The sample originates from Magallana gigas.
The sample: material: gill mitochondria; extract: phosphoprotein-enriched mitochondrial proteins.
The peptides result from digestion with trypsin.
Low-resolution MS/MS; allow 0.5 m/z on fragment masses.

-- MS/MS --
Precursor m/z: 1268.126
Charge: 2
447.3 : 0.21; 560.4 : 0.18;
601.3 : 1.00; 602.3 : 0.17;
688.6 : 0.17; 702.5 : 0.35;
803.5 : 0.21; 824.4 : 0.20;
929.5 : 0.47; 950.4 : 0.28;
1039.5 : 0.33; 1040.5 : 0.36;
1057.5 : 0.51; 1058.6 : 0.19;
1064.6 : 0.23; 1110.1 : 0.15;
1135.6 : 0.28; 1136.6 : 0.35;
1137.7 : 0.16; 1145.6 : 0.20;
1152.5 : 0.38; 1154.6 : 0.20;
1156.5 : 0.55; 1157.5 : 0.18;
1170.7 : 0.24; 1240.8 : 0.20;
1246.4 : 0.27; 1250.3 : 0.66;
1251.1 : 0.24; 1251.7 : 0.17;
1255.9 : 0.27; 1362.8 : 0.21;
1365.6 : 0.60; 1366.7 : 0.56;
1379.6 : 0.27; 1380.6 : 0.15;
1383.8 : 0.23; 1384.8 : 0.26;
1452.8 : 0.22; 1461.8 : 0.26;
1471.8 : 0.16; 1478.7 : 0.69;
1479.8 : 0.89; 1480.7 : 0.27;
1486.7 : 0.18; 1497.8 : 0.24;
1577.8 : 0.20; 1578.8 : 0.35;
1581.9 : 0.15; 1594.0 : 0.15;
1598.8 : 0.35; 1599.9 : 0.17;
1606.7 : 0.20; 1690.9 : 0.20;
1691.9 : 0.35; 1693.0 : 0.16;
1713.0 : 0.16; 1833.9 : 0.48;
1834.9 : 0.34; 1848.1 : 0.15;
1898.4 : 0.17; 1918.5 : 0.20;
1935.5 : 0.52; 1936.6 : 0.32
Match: DYMIDWITNQVVQNITPDLEK
Match confidence: 99%
Modified residues: none | Calculated mass: 2534.2363 Da | Order not fixed by the main ion series: D1-W6, Q10-V11, N14-I15, P17-K21
Peaks accounted for: 601.3 = y5; 1478.7 = b12; 1156.5 = y10; 1057.5 = y9; 1833.9 = b15; 929.5 = y8; 1152.5 = b9; 1040.5 = y9-NH3; 1598.8 = y14; 702.5 = y6; 1834.9 = b15 isotope; 1135.6 = b9-NH3; 1379.6 = b11; 1497.8 = y13; 1383.8 = y12; 824.4 = b6; 1606.7 = b13; 1058.6 = y9 isotope; 1157.5 = y10 isotope; 602.3 = y5 isotope; 1599.9 = y14 isotope; 1581.9 = y14-NH3; 1380.6 = b11 isotope